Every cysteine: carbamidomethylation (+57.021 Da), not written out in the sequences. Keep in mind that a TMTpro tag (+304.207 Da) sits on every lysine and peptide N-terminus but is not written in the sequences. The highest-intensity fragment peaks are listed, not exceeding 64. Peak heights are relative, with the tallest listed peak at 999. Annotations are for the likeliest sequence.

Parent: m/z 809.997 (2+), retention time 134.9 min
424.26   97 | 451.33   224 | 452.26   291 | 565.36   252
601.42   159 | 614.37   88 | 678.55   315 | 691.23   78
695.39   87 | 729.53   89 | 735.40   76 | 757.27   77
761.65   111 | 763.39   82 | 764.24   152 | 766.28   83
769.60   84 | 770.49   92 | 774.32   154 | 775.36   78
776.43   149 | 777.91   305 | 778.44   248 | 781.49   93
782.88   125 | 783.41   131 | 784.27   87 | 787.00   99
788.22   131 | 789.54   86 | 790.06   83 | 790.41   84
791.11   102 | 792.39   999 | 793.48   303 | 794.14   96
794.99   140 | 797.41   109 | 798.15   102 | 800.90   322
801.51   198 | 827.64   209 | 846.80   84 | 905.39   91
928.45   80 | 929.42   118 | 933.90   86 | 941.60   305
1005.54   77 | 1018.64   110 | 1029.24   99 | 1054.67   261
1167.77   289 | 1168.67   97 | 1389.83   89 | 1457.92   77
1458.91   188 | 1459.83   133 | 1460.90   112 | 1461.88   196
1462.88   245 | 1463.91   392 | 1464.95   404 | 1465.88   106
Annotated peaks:
* 601.42 = y5+
* 827.64 = y7+
* 941.60 = y8+
* 1054.67 = y9+
* 1167.77 = y10+
* 452.26 = b1+
* 565.36 = b2+
* 678.55 = b3+
* 792.39 = b4+
* 1018.64 = b6+
* 424.26 = a1+
* 800.90 = prec-H2O++
* 793.48 = b4+ 13C
* 1168.67 = y10+ 13C
First choice: FLINPELIISR, 98%
PTMs: only the fixed ones
Calculated monoisotopic mass: 1617.9779 Da

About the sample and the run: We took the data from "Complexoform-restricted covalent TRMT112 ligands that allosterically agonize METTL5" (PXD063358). This one is from Homo sapiens. Sample details: strain: Ramos; material: cells; extract: streptavidin enrichment of probe-labelled proteins (protein-directed ABPP); method: TMT multiplex, MS3, Orbitrap; multiplexed conditions: DMSO or competitors FWG-1A, FWG-1B, FWG-2A, FWG-2B (50 µM, 3 h) followed by alkyne probes FWG-3A, FWG-3B, FWG-4A, FWG-4B (10 µM, 1 h); fraction: 01. The sample was digested using trypsin. MS/MS fragmentation: CID. Expect fragment mass errors of up to 0.5 m/z.